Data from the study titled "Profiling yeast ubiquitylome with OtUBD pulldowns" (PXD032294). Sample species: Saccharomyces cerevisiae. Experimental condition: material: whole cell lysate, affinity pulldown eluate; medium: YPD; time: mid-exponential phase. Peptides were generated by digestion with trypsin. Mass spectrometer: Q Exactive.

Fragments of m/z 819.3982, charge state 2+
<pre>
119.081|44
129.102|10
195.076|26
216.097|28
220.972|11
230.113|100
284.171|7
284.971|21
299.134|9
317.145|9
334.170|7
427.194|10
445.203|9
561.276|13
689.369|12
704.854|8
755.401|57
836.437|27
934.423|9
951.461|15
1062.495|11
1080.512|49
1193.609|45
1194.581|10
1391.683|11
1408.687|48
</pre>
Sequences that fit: {"TQSQIEDFKYNHK": "confident, 99%"}
Mods: none
Chemical formula: C72H108N20O24
Precursor mass error: -1.6 ppm
Share of listed intensity explained: 69%
Bond coverage: 9 of 12
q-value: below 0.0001
Protein match: External NADH-ubiquinone oxidoreductase 1, mitochondrial (NDE1, P40215)
Residues: 482-494
Protein's organism: Saccharomyces cerevisiae
Precursor neutral mass: 1636.782 Da
Peak identities: y2 284.171, y4 561.276, y5 689.369, y6 836.437, y7 951.461, y8 1080.512, y9 1193.609, y11 1408.687, y11++ 704.854, b2 230.113, b3 317.145, b4 445.203, y1-H2O 129.102, y7-NH3 934.423, y8-H2O 1062.495, b3-H2O 299.134, b4-H2O 427.194, internal QS 216.097